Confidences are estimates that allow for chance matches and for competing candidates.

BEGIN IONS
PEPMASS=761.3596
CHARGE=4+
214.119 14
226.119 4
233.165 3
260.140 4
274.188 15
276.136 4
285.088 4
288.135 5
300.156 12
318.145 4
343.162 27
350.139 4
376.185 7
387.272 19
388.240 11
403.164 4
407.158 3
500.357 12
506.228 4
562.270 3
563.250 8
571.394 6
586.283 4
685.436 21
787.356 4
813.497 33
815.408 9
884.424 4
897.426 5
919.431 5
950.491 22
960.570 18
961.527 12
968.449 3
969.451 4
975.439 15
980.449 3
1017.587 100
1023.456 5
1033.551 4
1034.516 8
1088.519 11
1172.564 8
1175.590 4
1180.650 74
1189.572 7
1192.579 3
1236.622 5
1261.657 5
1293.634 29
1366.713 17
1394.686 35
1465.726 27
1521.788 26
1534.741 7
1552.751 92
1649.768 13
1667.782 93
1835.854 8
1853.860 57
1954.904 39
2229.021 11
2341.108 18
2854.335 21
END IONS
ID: STFQTHLC(+57.02)ITWDSATGLTGFWEDGRR
Assignment confidence: 99%
Molecular formula: C134H196N38O42S; Monoisotopic mass: 3041.4090 Da; Mass error: +0.1 ppm; Matched intensity: 50%; Bonds covered: 14 of 25; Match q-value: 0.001; Observed mass: 3041.409 Da
Peaks accounted for: 388.240 y3, 562.270 y9^2, 1236.622 y10, 1293.634 y11, 1394.686 y12, 1465.726 y13, 1552.751 y14, 1667.782 y15, 1853.860 y16, 1954.904 y17, 1034.516 y18^2, 2341.108 y20, 2854.335 y24, 815.408 b7, 975.439 b8, 1088.519 b9, 1189.572 b10, 1534.741 y14-H2O, 1649.768 y15-H2O, 1835.854 y16-H2O, 969.451 y17-NH3^2, 318.145 b3-H2O, 586.283 b10-H2O^2, 260.140 internal TW-CO, 276.136 internal FQ, 288.135 internal TW, 403.164 internal TWD

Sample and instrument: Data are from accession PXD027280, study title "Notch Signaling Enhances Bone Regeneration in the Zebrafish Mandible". Organism: Danio rerio. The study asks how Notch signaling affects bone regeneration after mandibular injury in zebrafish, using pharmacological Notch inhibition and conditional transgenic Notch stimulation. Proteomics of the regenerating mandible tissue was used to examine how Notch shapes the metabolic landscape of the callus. The sample: material: regenerating mandible tissue. For digestion, trypsin was used. Spectrometer: Q Exactive HF. Fragment peaks have been charge-reduced to 1+ wherever their charge could be determined.